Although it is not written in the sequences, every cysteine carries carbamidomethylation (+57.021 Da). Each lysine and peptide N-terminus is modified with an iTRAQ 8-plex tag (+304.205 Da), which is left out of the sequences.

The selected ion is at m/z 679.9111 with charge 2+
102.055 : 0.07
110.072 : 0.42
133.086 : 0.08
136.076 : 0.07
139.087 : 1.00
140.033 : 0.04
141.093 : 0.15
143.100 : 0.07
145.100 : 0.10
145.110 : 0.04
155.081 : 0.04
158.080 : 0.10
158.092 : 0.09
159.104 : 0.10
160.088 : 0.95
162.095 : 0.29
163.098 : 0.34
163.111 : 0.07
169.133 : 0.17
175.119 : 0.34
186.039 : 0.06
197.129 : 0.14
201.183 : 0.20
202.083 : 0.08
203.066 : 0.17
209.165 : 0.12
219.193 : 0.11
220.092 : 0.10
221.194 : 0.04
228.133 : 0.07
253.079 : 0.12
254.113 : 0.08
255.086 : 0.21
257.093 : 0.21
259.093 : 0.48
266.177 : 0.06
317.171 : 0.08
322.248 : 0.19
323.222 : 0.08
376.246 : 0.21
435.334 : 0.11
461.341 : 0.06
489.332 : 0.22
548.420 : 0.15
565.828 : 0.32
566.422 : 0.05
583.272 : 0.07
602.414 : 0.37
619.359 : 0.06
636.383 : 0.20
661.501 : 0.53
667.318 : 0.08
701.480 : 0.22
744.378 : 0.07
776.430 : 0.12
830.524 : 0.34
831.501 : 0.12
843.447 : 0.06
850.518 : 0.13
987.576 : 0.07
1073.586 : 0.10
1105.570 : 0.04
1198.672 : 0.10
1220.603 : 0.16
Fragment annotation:
Imm-E: 102.055
y2-H2O: 202.083
y2-NH3: 203.066
y2: 220.092
b1: 376.246
a2: 461.341
b2: 489.332
b3: 602.414
b4: 701.480
b5: 830.524
Ranking:
1. ALLVEPVINS (high)
Modified residues: only the fixed ones | Monoisotopic mass: 1357.8124 Da | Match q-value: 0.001 | Source protein: Protein-glutamine gamma-glutamyltransferase 2 (TGM2, P21980) | Location: 565-574 | Organism: Homo sapiens | Observed mass: 1357.808 Da | Termini: one end was not made by the enzyme

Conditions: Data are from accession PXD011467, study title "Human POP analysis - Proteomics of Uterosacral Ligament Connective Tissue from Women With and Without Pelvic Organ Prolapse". The biological source of the sample is Homo sapiens. Protein digestion was performed with trypsin. The peptides were measured on Q Exactive.